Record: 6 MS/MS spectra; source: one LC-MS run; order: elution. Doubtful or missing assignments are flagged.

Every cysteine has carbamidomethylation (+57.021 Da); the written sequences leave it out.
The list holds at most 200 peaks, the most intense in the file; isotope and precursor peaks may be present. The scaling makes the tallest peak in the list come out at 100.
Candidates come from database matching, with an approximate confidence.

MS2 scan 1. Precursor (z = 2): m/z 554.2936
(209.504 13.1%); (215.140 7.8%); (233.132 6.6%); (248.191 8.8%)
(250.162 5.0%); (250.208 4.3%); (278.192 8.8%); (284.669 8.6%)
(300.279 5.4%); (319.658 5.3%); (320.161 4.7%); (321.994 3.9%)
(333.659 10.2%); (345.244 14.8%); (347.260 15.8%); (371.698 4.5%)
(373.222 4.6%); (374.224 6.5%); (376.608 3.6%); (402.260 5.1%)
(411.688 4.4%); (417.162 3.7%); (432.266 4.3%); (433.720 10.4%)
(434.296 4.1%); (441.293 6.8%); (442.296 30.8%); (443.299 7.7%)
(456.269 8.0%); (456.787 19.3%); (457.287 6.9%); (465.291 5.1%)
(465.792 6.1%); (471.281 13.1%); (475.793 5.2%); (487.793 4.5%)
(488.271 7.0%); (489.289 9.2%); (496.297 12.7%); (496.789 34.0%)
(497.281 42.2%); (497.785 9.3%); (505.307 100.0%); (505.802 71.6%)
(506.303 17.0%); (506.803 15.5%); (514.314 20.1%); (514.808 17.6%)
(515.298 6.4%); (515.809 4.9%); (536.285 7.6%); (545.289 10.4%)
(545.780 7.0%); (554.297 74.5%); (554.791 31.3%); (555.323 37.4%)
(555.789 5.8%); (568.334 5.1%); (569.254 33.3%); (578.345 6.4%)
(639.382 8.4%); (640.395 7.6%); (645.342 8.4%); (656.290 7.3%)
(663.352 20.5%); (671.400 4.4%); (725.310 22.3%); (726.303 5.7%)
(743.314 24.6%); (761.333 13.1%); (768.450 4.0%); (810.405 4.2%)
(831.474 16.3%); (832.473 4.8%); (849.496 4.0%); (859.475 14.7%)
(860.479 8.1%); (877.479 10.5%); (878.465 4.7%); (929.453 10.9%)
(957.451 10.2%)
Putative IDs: {"SR[Label:13C(6)]S[Phospho]LGSSPVK[Label:2H(4)]": "highly likely, 95%"}
Chemical formula: C36[13C]6H73[2H]4N14O18P; Calculated mass: 1106.5730 Da; Error: -0.3 ppm; Organism: Homo sapiens
Fragment matches: {"233.132": "b2-NH3", "250.162": "b2", "250.208": "y2", "347.260": "y3", "417.162": "b3", "432.266": "b4-H3PO4", "434.296": "y4", "489.289": "b5-H3PO4", "505.307": "prec-H3PO4^2+", "545.289": "prec-H2O^2+", "545.780": "prec-NH3^2+", "554.297": "prec^2+", "569.254": "b5-H2O", "578.345": "y6", "656.290": "b6-H2O", "663.352": "b7-H3PO4", "743.314": "b7-H2O", "761.333": "b7", "859.475": "b9-H3PO4", "860.479": "b9-H3PO4 iso1", "929.453": "a9", "957.451": "b9"}

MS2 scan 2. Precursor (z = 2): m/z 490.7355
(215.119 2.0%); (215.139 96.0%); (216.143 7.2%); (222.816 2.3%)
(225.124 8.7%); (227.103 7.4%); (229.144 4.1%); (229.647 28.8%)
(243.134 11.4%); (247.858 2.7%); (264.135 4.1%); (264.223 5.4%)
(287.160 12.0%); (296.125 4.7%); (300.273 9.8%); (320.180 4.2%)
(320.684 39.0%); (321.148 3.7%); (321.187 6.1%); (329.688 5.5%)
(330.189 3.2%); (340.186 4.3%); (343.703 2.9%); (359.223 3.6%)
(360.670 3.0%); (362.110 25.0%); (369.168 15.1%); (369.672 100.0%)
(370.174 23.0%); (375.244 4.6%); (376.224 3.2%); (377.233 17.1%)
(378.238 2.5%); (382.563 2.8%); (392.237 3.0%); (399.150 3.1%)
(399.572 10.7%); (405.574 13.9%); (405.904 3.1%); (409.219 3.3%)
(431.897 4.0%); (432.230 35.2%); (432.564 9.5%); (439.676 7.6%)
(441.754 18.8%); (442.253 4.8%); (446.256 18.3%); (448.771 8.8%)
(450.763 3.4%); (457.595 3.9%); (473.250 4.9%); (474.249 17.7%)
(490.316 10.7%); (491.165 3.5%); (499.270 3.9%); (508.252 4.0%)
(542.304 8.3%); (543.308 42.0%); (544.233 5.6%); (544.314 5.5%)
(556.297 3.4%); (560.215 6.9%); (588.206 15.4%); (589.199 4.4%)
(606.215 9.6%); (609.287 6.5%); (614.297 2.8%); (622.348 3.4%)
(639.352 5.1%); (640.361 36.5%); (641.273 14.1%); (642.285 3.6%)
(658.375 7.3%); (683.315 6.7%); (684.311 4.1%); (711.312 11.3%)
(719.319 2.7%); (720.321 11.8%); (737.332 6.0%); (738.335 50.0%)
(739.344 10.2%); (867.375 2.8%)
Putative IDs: {"ELPPS[Phospho]PEK[Label:2H(4)]": "almost certain, 98%"}
Chemical formula: C40H62[2H]4N9O17P; Calculated mass: 979.4565 Da; Error: -0.1 ppm; Organism: Homo sapiens
Fragment matches: {"215.139": "a2", "216.143": "a2 iso1", "225.124": "b2-H2O", "227.103": "int. PE", "243.134": "b2", "320.684": "y6-H3PO4^2+", "321.148": "y5^2+", "321.187": "y6-H3PO4^2+ iso1", "340.186": "b3", "359.223": "y3-H2O", "360.670": "y6-H2O^2+", "362.110": "int. PPS[Phospho]", "369.672": "y6^2+", "370.174": "y6^2+ iso1", "377.233": "y3", "378.238": "y3 iso1", "441.754": "prec-H3PO4^2+", "442.253": "prec-H3PO4^2+ iso1", "446.256": "y4-H3PO4", "543.308": "y5-H3PO4", "544.233": "y4", "544.314": "y5-H3PO4 iso1", "588.206": "int. PPS[Phospho]PE", "640.361": "y6-H3PO4", "720.321": "y6-H2O", "738.335": "y6", "739.344": "y6 iso1"}

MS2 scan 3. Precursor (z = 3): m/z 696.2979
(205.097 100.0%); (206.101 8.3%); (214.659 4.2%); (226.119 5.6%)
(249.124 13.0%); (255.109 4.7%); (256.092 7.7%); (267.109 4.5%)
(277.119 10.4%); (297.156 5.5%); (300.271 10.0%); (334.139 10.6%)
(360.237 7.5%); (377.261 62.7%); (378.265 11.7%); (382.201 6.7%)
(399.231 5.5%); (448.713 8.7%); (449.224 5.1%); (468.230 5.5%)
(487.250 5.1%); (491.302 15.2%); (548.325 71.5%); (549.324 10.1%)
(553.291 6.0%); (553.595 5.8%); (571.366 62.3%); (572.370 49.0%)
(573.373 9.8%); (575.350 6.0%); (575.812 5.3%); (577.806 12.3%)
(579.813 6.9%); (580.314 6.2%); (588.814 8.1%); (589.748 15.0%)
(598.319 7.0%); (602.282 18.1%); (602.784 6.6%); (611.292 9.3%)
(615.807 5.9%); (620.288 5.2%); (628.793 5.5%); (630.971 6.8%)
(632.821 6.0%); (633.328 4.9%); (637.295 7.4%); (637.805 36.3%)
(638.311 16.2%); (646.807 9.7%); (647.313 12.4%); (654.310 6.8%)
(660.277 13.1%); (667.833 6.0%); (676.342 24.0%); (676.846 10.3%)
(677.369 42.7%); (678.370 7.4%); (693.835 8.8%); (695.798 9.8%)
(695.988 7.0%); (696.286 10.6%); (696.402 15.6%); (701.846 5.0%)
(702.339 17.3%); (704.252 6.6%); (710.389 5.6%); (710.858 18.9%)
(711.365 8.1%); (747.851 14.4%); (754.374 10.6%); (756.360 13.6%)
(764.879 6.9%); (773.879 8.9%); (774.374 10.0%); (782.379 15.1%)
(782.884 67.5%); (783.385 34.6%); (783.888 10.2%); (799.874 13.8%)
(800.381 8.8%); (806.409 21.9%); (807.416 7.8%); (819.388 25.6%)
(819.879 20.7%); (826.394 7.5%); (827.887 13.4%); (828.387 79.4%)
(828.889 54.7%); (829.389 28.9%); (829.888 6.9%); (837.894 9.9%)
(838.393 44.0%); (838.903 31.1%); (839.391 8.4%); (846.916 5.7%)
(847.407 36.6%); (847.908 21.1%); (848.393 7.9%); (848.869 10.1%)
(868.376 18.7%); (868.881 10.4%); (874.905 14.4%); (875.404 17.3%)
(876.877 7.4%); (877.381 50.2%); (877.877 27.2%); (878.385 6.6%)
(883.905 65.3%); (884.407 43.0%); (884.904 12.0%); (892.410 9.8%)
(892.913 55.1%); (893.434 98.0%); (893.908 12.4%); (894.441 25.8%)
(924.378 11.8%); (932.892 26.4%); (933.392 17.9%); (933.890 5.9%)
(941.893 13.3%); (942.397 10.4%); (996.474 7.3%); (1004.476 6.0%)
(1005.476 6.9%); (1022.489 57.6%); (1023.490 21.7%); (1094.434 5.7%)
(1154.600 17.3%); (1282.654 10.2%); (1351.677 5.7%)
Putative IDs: {"GFEGSCS[Phospho]QK[Label:2H(4)]ESEEGNPVR[Label:13C(6)]": "almost certain, 99%"}
Chemical formula: C74[13C]6H122[2H]4N25O36PS; Calculated mass: 2085.8708 Da; Error: +0.5 ppm; Organism: Homo sapiens
Fragment matches: {"205.097": "b2", "206.101": "b2 iso1", "249.124": "int. FE-CO", "277.119": "int. FE", "334.139": "b3", "360.237": "y3-NH3", "377.261": "y3", "378.265": "y3 iso1", "491.302": "y4", "548.325": "y5", "549.324": "y5 iso1", "577.806": "y10^2+", "632.821": "y11-H2O^2+", "633.328": "y11-H2O^2+ iso1", "676.342": "y12-H3PO4^2+", "676.846": "y12-H3PO4^2+ iso1", "677.369": "y6", "678.370": "y6 iso1", "756.360": "y13-H3PO4^2+", "799.874": "y14-H3PO4^2+", "800.381": "y14-H3PO4^2+ iso1", "806.409": "y7", "807.416": "y7 iso1", "828.387": "y15-H3PO4^2+", "828.889": "y15-H3PO4^2+ iso1", "829.389": "y15-H3PO4^2+ iso2", "829.888": "y15-H3PO4^2+ iso3", "848.869": "y14^2+", "868.376": "y15-H2O^2+", "868.881": "y15-H2O^2+ iso1", "877.381": "y15^2+", "877.877": "y15^2+ iso1", "878.385": "y15^2+ iso2", "892.913": "y16-H3PO4^2+", "893.434": "y8", "894.441": "y8 iso1", "932.892": "y16-H2O^2+", "933.392": "y16-H2O^2+ iso1", "933.890": "y16-H2O^2+ iso2", "941.893": "y16^2+", "942.397": "y16^2+ iso1", "1004.476": "y9-H2O", "1005.476": "y9-NH3", "1022.489": "y9", "1023.490": "y9 iso1", "1154.600": "y10", "1282.654": "y11", "1351.677": "y12-H3PO4"}

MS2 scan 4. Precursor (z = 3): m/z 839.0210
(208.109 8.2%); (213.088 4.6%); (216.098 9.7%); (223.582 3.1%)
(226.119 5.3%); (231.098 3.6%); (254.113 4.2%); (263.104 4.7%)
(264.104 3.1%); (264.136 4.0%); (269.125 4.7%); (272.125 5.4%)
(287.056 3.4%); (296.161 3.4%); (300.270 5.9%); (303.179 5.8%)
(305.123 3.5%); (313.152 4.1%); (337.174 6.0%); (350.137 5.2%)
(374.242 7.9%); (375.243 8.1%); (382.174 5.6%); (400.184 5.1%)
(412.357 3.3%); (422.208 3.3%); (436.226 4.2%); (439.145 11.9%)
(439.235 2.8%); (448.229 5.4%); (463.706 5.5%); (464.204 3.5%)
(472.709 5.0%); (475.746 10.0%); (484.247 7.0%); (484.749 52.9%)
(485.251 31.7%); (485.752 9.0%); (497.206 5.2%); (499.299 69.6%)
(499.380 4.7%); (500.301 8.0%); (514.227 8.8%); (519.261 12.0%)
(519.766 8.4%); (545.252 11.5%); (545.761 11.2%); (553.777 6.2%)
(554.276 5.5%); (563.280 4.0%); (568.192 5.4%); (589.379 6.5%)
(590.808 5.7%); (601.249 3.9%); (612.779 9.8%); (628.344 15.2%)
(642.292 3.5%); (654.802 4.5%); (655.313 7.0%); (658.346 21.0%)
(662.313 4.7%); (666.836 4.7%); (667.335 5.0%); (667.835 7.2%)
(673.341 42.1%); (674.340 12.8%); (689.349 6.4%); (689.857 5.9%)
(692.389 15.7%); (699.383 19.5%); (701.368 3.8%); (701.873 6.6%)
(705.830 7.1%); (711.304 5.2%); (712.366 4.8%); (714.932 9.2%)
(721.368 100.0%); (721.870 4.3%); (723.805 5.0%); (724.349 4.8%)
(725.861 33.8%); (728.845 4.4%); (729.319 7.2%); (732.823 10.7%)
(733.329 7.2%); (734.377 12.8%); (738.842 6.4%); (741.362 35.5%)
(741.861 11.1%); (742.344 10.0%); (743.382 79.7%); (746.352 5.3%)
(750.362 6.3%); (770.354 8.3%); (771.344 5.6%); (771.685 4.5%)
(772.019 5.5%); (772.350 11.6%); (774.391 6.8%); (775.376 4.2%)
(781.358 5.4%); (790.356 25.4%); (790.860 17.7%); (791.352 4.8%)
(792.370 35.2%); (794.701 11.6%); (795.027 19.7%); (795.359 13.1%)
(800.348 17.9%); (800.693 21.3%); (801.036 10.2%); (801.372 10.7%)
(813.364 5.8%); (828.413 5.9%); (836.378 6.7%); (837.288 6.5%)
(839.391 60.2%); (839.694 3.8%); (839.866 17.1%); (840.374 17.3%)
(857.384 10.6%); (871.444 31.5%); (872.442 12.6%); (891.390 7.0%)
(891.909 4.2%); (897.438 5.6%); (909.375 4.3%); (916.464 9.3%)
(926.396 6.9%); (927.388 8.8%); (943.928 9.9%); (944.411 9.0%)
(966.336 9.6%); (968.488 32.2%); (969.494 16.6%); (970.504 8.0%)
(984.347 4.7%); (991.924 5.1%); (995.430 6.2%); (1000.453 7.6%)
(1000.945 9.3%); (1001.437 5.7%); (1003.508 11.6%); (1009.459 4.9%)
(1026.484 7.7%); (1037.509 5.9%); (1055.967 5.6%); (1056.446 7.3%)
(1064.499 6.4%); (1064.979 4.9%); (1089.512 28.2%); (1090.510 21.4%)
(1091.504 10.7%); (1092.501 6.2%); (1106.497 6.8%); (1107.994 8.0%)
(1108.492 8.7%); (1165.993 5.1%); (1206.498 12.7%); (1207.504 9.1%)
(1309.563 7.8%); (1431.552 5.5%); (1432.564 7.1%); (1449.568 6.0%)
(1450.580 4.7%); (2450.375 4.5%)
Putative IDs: {"SPSQNSQQSFDSSS[Phospho]PPTPQCHK[Label:2H(4)]": "highly likely, 95%"}
Chemical formula: C99H148[2H]4N31O42PS; Calculated mass: 2514.0421 Da; Error: -0.4 ppm; Organism: Homo sapiens
Fragment matches: {"254.113": "b3-H2O", "272.125": "b3", "296.161": "int. PPT", "313.152": "int. PSQ", "337.174": "y5^2+", "350.137": "int. SFD", "382.174": "b4-H2O", "400.184": "b4", "436.226": "y7^2+", "448.229": "y3", "475.746": "y8-H2O^2+", "484.749": "y8^2+", "485.251": "y8^2+ iso1", "485.752": "y8^2+ iso2", "497.206": "b5-NH3", "514.227": "b5", "519.261": "y9-H3PO4^2+", "519.766": "y9-H3PO4^2+ iso1", "673.341": "y5", "674.340": "y5 iso1", "711.304": "b7-H2O", "729.319": "b7", "774.391": "y6", "857.384": "b8", "871.444": "y7", "872.442": "y7 iso1", "926.396": "b9-H2O", "927.388": "b9-NH3", "944.411": "b9", "968.488": "y8", "969.494": "y8 iso1", "970.504": "y8 iso2", "1009.459": "y18-H3PO4^2+", "1037.509": "y9-H3PO4", "1165.993": "y20^2+", "1206.498": "b11", "1207.504": "b11 iso1", "1309.563": "y11"}

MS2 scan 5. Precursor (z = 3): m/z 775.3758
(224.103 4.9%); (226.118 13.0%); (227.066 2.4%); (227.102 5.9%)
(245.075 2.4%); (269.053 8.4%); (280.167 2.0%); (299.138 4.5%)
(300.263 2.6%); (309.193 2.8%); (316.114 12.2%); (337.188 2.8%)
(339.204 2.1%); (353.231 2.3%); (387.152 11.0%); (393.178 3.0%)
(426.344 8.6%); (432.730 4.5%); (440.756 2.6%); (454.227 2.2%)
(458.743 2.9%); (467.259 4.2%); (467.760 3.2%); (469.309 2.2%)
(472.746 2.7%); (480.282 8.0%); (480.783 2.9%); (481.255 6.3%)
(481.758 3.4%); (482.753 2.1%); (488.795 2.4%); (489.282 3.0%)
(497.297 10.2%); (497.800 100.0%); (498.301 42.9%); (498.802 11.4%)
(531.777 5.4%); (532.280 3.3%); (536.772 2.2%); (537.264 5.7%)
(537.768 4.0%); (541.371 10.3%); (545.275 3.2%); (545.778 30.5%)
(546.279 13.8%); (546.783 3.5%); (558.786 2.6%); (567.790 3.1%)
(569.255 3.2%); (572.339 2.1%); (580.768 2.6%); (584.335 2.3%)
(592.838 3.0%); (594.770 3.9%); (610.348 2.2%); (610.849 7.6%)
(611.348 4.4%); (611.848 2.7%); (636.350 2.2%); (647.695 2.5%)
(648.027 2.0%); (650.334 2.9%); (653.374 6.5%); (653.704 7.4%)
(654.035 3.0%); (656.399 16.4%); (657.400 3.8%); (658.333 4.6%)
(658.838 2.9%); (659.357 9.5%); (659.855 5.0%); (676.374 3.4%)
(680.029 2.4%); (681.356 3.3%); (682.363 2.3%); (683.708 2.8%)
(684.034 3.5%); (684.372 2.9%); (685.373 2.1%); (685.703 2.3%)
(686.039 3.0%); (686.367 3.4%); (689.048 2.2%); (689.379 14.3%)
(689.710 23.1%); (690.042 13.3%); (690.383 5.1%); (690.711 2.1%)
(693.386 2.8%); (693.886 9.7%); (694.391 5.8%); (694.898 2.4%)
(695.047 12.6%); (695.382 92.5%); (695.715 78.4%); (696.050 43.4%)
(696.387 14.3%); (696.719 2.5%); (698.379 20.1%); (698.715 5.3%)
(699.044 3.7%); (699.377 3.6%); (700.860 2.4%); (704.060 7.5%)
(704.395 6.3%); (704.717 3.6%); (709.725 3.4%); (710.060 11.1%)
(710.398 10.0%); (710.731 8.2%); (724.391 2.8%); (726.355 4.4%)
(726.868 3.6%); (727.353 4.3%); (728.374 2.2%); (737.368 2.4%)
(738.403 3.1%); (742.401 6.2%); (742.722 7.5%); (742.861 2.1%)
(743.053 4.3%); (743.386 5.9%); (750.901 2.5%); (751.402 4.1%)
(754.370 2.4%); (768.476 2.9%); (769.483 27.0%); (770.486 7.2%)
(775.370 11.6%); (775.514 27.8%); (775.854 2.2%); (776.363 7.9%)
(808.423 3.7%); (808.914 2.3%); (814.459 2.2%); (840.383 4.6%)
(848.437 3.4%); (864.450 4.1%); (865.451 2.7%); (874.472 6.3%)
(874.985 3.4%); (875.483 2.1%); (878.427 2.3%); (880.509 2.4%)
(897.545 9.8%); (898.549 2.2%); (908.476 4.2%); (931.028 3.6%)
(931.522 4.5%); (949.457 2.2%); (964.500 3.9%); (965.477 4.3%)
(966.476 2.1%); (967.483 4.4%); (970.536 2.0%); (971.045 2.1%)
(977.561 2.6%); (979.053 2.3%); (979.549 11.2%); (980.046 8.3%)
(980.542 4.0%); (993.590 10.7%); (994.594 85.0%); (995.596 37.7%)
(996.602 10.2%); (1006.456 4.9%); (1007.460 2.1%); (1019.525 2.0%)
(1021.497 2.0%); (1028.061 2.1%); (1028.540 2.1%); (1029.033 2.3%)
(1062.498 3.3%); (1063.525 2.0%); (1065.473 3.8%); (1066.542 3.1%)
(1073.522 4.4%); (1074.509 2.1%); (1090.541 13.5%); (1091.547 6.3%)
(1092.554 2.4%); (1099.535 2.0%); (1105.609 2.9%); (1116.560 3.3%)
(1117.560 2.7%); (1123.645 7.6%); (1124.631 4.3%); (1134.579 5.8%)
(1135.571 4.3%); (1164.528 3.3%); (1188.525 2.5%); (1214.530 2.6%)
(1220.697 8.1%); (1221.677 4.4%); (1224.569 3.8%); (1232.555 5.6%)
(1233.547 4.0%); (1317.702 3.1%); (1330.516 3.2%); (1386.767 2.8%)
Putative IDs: {"TS[Phospho]PLK[Label:2H(4)]DNPS[Phospho]PEPQLDDIK[Label:2H(4)]R[Label:13C(6)]": "highly likely, 90%", "T[Phospho]SPLK[Label:2H(4)]DNPS[Phospho]PEPQLDDIK[Label:2H(4)]R[Label:13C(6)]": "less likely, 10%"}
The site of the modification is ambiguous.
Chemical formula: C86[13C]6H146[2H]8N26O39P2; Calculated mass: 2323.1045 Da; Error: +0.5 ppm; Organism: Homo sapiens
Fragment matches, assuming the first: {"226.118": "int. PQ", "227.102": "int. PE", "269.053": "b2", "339.204": "int. PQL", "426.344": "y3", "440.756": "y7-NH3^2+", "454.227": "int. PQLD", "488.795": "y8-H2O^2+", "497.800": "y8^2+", "498.301": "y8^2+ iso1", "498.802": "y8^2+ iso2", "541.371": "y4", "569.255": "int. PQLDD", "572.339": "int. PLK[Label:2H(4)]DN", "610.849": "y10^2+", "611.348": "y10^2+ iso1", "611.848": "y10^2+ iso2", "656.399": "y5", "657.400": "y5 iso1", "693.886": "y12-H3PO4^2+", "694.391": "y12-H3PO4^2+ iso1", "694.898": "y12-H3PO4^2+ iso2", "742.401": "b7-H3PO4", "742.722": "prec-H3PO4^3+", "743.053": "prec-H3PO4^3+ iso1", "743.386": "prec-H3PO4^3+ iso2", "750.901": "y13-H3PO4^2+", "751.402": "y13-H3PO4^2+ iso1", "769.483": "y6", "770.486": "y6 iso1", "808.423": "y14-H3PO4^2+", "840.383": "b7", "880.509": "y7-NH3", "897.545": "y7", "898.549": "y7 iso1", "931.028": "y16-H3PO4^2+", "931.522": "y16-H3PO4^2+ iso1", "977.561": "y8-NH3", "979.549": "y17-H3PO4^2+", "980.046": "y17-H3PO4^2+ iso1", "980.542": "y17-H3PO4^2+ iso2", "994.594": "y8", "995.596": "y8 iso1", "996.602": "y8 iso2", "1006.456": "b9-H3PO4", "1007.460": "b9-H3PO4 iso1", "1019.525": "y17-H2O^2+", "1028.540": "y17^2+", "1029.033": "y17^2+ iso1", "1123.645": "y9", "1220.697": "y10", "1232.555": "b11-H3PO4", "1386.767": "y12-H3PO4"}

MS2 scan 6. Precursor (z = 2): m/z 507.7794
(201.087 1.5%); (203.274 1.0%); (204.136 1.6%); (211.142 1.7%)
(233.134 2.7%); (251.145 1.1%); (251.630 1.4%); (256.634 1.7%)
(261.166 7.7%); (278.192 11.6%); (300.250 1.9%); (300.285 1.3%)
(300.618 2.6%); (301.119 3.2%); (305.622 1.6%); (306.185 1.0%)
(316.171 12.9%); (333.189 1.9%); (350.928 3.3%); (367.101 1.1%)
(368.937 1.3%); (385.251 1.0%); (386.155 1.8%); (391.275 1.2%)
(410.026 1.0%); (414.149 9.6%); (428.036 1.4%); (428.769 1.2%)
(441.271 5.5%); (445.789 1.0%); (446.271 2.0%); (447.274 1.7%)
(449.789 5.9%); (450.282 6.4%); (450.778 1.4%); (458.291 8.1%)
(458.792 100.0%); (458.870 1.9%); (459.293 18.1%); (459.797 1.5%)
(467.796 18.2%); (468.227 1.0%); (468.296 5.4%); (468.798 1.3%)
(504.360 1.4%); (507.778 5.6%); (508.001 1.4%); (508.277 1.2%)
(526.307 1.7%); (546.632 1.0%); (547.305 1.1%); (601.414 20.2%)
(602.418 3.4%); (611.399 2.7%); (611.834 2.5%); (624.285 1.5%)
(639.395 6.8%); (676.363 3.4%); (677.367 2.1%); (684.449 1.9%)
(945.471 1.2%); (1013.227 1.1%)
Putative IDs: no confident match

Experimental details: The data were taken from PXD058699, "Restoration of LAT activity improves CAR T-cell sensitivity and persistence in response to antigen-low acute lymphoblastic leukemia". The specimen is from Homo sapiens. Experimental condition: strain: Jurkat (CD22BBz CAR clone) co-incubated with NALM6; material: cells; time: 15 min co-incubation; extract: phosphopeptides (TiO2 and Fe-NTA enrichment); fraction: high pH fraction 5. The peptides come from proteins digested with trypsin. The instrument in this experiment was Q Exactive HF-X; ions were fragmented by HCD.